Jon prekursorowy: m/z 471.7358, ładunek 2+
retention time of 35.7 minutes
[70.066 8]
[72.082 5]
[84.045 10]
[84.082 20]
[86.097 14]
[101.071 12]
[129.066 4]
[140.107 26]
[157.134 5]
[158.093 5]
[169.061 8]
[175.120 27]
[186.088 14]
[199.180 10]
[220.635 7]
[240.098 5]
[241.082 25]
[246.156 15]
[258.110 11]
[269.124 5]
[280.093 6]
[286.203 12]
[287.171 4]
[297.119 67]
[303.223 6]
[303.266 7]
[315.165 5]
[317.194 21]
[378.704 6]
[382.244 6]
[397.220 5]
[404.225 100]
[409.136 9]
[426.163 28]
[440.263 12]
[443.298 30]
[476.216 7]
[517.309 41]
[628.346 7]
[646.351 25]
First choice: (-17.03)-QGQELSAAR (prob. 0.99)
PTMs: cyclisation to pyroglutamate on the N-terminus
Mass error: +0.4 ppm
Intensity explained: 69%
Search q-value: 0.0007
Protein: UBX domain-containing protein 1 (UBXN1, Q04323)
Residues: 127-135
Observed mass: 941.457 Da
Assigned peaks: a1 at 84.045 | imm. L/I at 86.097 | imm. Q at 101.071 | y1-NH3 at 158.093 | b2 at 169.061 | y1 at 175.120 | internal GQ at 186.088 | internal QE-H2O at 240.098 | y2 at 246.156 | internal QE at 258.110 | a3 at 269.124 | b3-NH3 at 280.093 | b3 at 297.119 | y6-NH3^2 at 315.165 | y3 at 317.194 | y7-H2O^2 at 378.704 | y4 at 404.225 | b4-NH3 at 409.136 | b4 at 426.163 | y5 at 517.309 | y6-H2O at 628.346 | y6 at 646.351

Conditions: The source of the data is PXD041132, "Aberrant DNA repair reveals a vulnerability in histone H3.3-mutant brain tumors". The analysed material came from Homo sapiens. Sample details: strain: U2OS; material: cells (histone gel bands from total extract). The protease used was trypsin. Acquired on Q Exactive HF with HCD.